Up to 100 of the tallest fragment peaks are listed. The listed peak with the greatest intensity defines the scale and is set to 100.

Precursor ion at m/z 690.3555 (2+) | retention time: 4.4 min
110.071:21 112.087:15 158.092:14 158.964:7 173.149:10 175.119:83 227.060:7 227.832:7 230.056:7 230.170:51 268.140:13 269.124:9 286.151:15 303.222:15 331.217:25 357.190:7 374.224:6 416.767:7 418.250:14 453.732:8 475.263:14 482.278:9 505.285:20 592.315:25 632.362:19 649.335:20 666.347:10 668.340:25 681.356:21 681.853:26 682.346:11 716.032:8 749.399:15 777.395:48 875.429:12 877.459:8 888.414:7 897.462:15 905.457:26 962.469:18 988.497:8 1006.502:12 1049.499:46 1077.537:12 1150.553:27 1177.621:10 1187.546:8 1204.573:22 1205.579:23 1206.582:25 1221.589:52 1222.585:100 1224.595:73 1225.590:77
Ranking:
* (tmt)-TSSSGQQTAQR [high, 99%]
PTMs: a TMT 6/10/11-plex tag on the N-terminus | Precursor mass error: -2.8 ppm | Bonds covered: 10 of 10 | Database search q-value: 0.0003 | Protein: Complement C3 (C3, P01024) | Location: 647-657 | Taxon: Homo sapiens | Measured neutral mass: 1378.696 Da | Specificity: one end was not made by the enzyme
Annotation: 112.087 R-NH3 immonium, 158.092 y(1)-NH3, 175.119 y(1), 230.170 intact tag, 286.151 y(2)-NH3, 303.222 a(1), 331.217 b(1), 357.190 y(3)-NH3, 418.250 b(2), 475.263 y(4), 505.285 b(3), 592.315 b(4), 649.335 b(5), 681.356 precursor-H2O²⁺, 681.853 precursor-NH3²⁺, 749.399 a(6), 777.395 b(6), 875.429 y(8), 877.459 a(7), 905.457 b(7), 962.469 y(9), 988.497 b(8)-H2O, 1006.502 b(8), 1049.499 y(10), 1077.537 b(9)

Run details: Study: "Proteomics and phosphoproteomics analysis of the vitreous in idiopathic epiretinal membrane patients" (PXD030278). The sample under study is from Homo sapiens. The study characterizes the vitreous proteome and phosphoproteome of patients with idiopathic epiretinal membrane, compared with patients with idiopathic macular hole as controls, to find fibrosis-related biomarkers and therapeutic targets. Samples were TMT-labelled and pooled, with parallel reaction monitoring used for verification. Recorded for this sample: material: vitreous humor. Protein digestion was performed with trypsin. Acquired on Orbitrap Exploris 480 with HCD.